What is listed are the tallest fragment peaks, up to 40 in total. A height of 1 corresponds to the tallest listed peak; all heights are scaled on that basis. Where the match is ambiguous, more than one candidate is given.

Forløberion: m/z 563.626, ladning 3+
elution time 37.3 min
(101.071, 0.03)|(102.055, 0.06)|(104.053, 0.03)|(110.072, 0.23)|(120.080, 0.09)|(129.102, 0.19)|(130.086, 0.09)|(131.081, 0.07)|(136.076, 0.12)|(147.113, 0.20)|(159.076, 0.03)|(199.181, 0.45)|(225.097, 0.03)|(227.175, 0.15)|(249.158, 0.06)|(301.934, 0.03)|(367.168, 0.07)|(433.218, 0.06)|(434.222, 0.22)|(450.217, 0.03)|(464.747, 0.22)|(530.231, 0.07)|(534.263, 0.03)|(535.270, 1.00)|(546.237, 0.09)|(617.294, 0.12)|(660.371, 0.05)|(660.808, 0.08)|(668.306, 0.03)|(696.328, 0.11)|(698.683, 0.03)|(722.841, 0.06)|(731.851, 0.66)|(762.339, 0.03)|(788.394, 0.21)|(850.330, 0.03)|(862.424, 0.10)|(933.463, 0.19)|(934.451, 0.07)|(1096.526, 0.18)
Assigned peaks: 147.113 is y1 +K; 660.371 is y5; 862.424 is y7 +SD; 933.463 is y8 +A; 1096.526 is y9 +Y; 617.294 is y10++ +H; 660.808 is y11++ +S; 696.328 is y12++ +A; 731.851 is y13++ +A; 788.394 is y14++ +L; 227.175 is b2 +LL; 129.102 is y1-H2O; 130.086 is y1-NH3; 722.841 is y13-H2O++; 199.181 is a2; 131.081 is AS-CO internal; 159.076 is AS internal; 225.097 is SH internal; 102.055 is imm(E); 110.072 is imm(H); 136.076 is imm(Y)
Best candidate: LLAASHYASDEVREK
Chance of being right: 99%
Alternative assignments: none
Mods: none
Calculated mass: 1687.8529 Da
Order taken from the database: S9-D10, E11-E14

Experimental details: Sampled organism(s): Mus musculus. The sample: strain: C57BL/10J; extract: SDS lysate, MED FASP LysC and trypsin digest. Enzyme: trypsin. Fragmentation: HCD; instrument: Q Exactive HF.